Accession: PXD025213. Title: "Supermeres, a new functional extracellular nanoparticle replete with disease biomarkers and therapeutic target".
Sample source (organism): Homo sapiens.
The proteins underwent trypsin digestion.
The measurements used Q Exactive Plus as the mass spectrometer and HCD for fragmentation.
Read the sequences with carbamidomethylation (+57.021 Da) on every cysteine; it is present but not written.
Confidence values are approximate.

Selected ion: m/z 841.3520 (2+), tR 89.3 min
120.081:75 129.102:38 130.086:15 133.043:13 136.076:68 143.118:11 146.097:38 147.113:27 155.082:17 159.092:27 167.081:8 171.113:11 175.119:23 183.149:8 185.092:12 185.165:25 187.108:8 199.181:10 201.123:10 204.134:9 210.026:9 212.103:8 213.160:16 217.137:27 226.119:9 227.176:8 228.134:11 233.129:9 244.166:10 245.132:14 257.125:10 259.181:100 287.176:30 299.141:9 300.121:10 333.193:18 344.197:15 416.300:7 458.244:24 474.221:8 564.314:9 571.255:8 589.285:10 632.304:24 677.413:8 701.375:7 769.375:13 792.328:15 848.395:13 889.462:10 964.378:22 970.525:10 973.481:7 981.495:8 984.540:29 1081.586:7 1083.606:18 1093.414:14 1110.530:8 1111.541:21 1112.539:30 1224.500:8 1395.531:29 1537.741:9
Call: [+26.0157]-LFGNMEGDCPSDWK
Confidence: 90%
Backbone bonds with an ion: 9 of 13
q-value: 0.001
Species: Homo sapiens
Residues whose order the peaks leave open: L1-F2, G7-D8, P10-D12
Labelled peaks: 120.08 Imm-F | 129.10 y1-H2O | 130.09 y1-NH3 | 133.04 Imm-C(cam) | 147.11 y1 | 159.09 Imm-W | 259.18 a2 | 287.18 b2 | 300.12 internal PSD | 333.19 y2 | 344.20 b3 | 458.24 b4 | 589.29 b5 | 632.30 y5 | 792.33 y6 | 964.38 y8 | 1395.53 y12